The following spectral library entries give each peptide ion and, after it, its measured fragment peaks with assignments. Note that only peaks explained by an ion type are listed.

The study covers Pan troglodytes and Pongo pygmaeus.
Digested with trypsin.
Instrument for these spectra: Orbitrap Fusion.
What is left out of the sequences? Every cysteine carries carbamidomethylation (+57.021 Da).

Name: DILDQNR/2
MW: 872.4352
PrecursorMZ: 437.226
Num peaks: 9
201.123 100 a(2)
229.117 24 b(2)
289.163 5 y(2)
400.197 4 y(3)-NH3
417.223 20 y(3)
515.218 4 y(4)-NH3
532.243 41 y(4)
628.296 4 y(5)-NH3
645.330 5 y(5)
Confidence: 95%